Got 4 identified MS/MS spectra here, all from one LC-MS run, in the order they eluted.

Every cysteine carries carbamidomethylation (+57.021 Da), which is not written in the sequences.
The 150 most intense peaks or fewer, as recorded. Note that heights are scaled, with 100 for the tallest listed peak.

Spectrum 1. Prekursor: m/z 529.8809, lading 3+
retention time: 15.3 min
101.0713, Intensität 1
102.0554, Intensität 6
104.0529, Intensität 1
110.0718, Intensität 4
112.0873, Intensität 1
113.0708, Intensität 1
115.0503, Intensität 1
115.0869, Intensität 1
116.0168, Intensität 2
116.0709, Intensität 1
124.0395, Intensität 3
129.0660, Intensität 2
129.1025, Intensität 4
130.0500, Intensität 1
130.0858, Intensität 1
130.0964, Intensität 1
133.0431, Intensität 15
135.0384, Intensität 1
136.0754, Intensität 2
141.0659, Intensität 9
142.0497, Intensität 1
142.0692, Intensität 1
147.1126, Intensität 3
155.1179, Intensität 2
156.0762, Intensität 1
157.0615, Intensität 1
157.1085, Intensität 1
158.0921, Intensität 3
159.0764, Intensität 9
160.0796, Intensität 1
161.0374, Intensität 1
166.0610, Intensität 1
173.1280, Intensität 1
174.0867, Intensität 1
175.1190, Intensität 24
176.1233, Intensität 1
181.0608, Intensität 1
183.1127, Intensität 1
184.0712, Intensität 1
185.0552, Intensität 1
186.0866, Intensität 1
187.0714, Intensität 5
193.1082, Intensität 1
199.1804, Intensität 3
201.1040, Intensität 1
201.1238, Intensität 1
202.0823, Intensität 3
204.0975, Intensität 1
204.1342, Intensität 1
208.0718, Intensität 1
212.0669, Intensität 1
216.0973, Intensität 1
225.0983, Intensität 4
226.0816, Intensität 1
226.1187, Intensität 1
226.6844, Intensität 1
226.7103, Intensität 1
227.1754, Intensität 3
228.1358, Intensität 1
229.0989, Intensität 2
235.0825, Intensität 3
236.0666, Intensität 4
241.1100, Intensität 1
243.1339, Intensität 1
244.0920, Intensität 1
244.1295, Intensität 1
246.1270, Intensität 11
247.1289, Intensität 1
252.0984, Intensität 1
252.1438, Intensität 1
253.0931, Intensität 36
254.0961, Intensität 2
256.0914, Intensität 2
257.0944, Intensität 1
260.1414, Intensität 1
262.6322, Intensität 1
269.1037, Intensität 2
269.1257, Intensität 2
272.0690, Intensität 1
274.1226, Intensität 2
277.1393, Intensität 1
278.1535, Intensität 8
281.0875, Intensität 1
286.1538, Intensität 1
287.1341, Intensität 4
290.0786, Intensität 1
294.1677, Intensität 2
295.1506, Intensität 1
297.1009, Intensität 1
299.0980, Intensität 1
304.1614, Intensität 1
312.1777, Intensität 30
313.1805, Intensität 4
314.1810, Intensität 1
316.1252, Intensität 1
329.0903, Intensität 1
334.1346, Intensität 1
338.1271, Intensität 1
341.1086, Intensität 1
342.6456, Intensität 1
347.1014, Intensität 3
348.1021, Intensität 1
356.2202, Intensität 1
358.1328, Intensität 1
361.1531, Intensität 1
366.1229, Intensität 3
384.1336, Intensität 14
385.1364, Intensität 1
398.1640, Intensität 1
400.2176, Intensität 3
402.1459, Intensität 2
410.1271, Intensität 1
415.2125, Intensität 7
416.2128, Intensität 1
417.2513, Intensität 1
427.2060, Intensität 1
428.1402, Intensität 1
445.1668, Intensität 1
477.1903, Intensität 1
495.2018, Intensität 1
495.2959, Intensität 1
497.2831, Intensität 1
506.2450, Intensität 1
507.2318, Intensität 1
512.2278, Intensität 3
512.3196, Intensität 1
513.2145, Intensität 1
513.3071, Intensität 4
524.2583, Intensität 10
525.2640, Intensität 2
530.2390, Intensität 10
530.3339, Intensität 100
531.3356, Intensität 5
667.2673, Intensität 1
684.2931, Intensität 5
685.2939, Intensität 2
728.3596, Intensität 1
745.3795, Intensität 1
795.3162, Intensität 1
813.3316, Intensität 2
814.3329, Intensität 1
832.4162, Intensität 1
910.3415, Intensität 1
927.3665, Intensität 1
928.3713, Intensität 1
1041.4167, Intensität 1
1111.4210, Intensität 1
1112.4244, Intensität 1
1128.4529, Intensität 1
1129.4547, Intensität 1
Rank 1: GECLSNNECPDHR, confident
Precursor mass error: +0.4 ppm
Matched intensity: 32%
Bonds covered: 11 of 12
Residues whose order the peaks leave open: G1-E2
Marked peaks: y2 at 312.1777, y1 at 175.1190, immonium C(cam) at 133.0431, y4 at 524.2583, a2 at 159.0764, immonium E at 102.0554, y5 at 684.2931, b2 at 187.0714, y2 iso1 at 313.1805, immonium H at 110.0718, b3 at 347.1014, y1-NH3 at 158.0921, y2-H2O at 294.1677, y4 iso1 at 525.2640, y6 at 813.3316, y5 iso1 at 685.2939, y9 at 1128.4529, y7 at 927.3665, immonium R-NH3 at 112.0873, y1 iso1 at 176.1233, internal SNNE at 445.1668, y1-H2O at 157.1085, y9 iso1 at 1129.4547, y2-NH3 at 295.1506, y5-NH3++ at 334.1346, y3 at 427.2060, y4-NH3 at 507.2318, internal CLS at 361.1531, y6-H2O at 795.3162, y4++ at 262.6322, y7 iso1 at 928.3713, y6 iso1 at 814.3329, internal SNN at 316.1252, y4-H2O at 506.2450, y9-NH3 at 1111.4210, y2 iso2 at 314.1810, y8 at 1041.4167, y6-H2O++ at 398.1640, b3-H2O at 329.0903, b3 iso1 at 348.1021, y5-NH3 at 667.2673, internal NNE at 358.1328, y5++ at 342.6456, y7-NH3 at 910.3415, a2 iso1 at 160.0796, y9-NH3 iso1 at 1112.4244

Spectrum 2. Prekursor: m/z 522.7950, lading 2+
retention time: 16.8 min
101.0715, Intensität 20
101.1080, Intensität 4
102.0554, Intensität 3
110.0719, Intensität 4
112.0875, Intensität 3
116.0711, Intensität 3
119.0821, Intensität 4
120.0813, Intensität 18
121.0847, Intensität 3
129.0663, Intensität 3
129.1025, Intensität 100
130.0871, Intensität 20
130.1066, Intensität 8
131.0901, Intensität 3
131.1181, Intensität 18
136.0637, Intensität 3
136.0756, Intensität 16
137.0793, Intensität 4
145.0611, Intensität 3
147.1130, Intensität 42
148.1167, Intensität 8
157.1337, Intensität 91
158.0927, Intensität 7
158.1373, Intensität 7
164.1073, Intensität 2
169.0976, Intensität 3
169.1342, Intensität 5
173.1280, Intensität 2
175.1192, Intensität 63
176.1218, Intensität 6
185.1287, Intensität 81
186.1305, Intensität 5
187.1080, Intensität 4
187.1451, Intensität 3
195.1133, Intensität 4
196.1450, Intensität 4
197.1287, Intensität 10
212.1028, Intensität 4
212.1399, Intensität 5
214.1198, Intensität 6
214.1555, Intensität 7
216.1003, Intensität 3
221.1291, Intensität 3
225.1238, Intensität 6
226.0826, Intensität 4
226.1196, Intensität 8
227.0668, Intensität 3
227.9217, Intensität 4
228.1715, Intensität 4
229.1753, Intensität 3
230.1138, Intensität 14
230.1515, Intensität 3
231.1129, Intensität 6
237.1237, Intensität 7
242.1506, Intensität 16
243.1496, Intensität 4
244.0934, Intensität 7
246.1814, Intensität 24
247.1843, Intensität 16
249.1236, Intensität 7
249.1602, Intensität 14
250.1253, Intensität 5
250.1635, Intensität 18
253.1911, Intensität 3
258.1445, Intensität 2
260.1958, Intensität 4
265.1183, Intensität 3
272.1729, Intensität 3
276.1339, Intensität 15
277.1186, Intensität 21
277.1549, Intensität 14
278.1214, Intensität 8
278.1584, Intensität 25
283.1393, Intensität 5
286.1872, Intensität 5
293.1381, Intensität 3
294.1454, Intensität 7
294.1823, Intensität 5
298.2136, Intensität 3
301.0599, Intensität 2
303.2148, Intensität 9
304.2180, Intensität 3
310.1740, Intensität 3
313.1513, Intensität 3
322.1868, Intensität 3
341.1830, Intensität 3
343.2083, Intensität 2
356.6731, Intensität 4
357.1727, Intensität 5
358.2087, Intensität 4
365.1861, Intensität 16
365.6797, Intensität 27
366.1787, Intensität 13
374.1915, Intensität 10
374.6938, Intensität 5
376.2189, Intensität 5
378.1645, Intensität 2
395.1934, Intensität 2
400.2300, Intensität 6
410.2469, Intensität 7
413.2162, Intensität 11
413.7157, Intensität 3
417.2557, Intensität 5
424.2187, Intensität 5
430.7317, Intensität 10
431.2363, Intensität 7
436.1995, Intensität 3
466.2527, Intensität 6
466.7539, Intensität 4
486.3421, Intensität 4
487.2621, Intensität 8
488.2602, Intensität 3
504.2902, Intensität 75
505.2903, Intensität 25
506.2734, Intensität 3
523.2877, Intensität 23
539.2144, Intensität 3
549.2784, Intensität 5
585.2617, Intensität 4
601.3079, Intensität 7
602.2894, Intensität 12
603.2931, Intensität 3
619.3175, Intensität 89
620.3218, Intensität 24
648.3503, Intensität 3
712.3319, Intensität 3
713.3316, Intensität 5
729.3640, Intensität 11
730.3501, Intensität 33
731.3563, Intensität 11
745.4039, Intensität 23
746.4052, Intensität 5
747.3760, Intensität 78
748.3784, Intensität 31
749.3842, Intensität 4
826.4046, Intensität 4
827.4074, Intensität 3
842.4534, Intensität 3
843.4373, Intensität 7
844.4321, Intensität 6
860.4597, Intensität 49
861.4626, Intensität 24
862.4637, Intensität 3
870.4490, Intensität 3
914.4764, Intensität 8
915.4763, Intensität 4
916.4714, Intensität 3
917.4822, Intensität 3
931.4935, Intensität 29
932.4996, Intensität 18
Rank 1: IALQDSNKR, confident
Precursor mass error: +3.0 ppm
Matched intensity: 57%
Bonds covered: 8 of 8
Residues whose order the peaks leave open: none
Marked peaks: a2 at 157.1337, y5 at 619.3175, b2 at 185.1287, y6 at 747.3760, y4 at 504.2902, y1 at 175.1192, y7 at 860.4597, y6-NH3 at 730.3501, y6 iso1 at 748.3784, y8 at 931.4935, y6-NH3++ at 365.6797, y4 iso1 at 505.2903, y5 iso1 at 620.3218, y7 iso1 at 861.4626, immonium Q at 101.0715, y8 iso1 at 932.4996, internal LQ at 242.1506, y6-H2O++ at 365.1861, y6-NH3++ iso1 at 366.1787, y5-NH3 at 602.2894, y6-NH3 iso1 at 731.3563, y6-H2O at 729.3640, y7++ at 430.7317, y6++ at 374.1915, y2 at 303.2148, y8-NH3 at 914.4764, y4-NH3 at 487.2621, internal QD at 244.0934, y7++ iso1 at 431.2363, y1-NH3 at 158.0927, y7-NH3 at 843.4373, y5-H2O at 601.3079, internal LQ-CO at 214.1555, a2 iso1 at 158.1373, y1 iso1 at 176.1218, y3-NH3 at 400.2300, y8++ at 466.2527, y3 at 417.2557, b2 iso1 at 186.1305, y2-NH3 at 286.1872, y6++ iso1 at 374.6938, immonium K at 101.1080, y6 iso2 at 749.3842, y8-NH3 iso1 at 915.4763, y8++ iso1 at 466.7539, y8-NH3 iso2 at 916.4714, y7-H2O at 842.4534, b3 at 298.2136, y5-NH3 iso1 at 603.2931, immonium R-NH3 at 112.0875, y8-NH3 iso3 at 917.4822, y2 iso1 at 304.2180, internal QD-CO at 216.1003, y7 iso2 at 862.4637

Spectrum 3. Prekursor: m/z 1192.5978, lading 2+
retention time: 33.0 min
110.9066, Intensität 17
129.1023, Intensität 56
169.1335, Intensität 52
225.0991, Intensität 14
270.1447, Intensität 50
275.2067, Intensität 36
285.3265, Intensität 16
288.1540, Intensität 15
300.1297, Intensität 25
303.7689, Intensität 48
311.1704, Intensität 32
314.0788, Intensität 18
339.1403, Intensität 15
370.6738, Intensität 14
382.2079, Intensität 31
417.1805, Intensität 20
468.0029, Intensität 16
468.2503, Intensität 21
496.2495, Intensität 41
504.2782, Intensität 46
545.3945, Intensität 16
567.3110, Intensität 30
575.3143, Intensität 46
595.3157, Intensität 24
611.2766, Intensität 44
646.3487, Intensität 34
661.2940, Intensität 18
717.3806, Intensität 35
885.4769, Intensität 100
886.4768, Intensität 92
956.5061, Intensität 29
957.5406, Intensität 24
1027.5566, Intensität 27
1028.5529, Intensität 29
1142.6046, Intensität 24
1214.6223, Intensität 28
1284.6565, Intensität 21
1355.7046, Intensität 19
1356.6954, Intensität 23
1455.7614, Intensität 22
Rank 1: LSSM(+15.99)PVGGGGAVAAADAAPAAAAGGDKK, probable
Precursor mass error: +0.4 ppm
Matched intensity: 59%
Bonds covered: 11 of 27
Residues whose order the peaks leave open: L1-S3, M4-V12, A14-D16, P19-A20, G24-D26
Marked peaks: y10 at 885.4769, y10 iso1 at 886.4768, y1-H2O at 129.1023, b3-H2O at 270.1447, y5 at 504.2782, y6 at 575.3143, y2 at 275.2067, y8 at 717.3806, y7 at 646.3487, internal PVGG at 311.1704, internal PAAAA at 382.2079, b6-CH4SO at 567.3110, y12 iso1 at 1028.5529, y11 at 956.5061, y12 at 1027.5566, y15 at 1284.6565, b4-H2O at 417.1805, y16 at 1355.7046, b3 at 288.1540

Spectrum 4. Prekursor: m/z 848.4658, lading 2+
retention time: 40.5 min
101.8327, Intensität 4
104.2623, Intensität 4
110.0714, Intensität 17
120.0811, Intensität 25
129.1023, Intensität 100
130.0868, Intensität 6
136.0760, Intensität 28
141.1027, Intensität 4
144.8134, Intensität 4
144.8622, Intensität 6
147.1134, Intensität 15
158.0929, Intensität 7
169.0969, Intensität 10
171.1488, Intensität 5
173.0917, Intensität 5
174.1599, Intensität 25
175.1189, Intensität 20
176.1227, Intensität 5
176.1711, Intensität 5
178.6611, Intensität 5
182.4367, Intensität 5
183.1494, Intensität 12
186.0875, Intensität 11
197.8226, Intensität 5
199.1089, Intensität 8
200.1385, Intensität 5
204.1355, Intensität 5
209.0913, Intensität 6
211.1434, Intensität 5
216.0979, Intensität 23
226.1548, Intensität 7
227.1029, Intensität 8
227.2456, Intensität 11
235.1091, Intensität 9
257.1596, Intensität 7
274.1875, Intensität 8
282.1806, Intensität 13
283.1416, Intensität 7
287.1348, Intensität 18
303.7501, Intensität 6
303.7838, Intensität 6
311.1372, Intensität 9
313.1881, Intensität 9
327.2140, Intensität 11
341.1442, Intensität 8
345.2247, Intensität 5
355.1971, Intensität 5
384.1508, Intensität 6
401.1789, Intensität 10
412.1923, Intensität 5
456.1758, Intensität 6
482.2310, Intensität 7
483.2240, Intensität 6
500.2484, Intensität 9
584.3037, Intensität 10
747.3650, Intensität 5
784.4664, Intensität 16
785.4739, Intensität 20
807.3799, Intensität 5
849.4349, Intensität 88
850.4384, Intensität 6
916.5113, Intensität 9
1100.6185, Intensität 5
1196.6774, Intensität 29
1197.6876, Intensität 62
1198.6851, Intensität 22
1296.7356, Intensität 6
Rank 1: TNANVPALMPSKPTVR, probable
Precursor mass error: +1.9 ppm
Matched intensity: 22%
Bonds covered: 7 of 15
Residues whose order the peaks leave open: T1-N2, P6-M9, P10-T14
Marked peaks: y11 at 1196.6774, b2 at 216.0979, y1 at 175.1189, b3 at 287.1348, y7 at 784.4664, internal PAL at 282.1806, b4 at 401.1789, b5 at 500.2484, internal PSK at 313.1881, y2 at 274.1875, b5-H2O at 482.2310, y1-NH3 at 158.0929, y2-NH3 at 257.1596, b5-NH3 at 483.2240, b4-NH3 at 384.1508, y1 iso1 at 176.1227

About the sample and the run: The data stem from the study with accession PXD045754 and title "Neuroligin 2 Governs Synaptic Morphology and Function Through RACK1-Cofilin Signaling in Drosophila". Organism of origin: Drosophila melanogaster. The study asks how Drosophila Neuroligin 2 (DNlg2) controls F-actin assembly at the neuromuscular junction. Mass spectrometry was used to find DNlg2-interacting proteins. One experiment used GFP-Trap pull-down of EGFP-tagged DNlg2 against a GFP-only control. The other used GST pull-downs of the extracellular and intracellular DNlg2 fragments incubated with adult fly head lysate. The sample: extract: affinity pull-down. Enzyme: trypsin. Fragmentation was carried out by HCD, with Q Exactive as the instrument.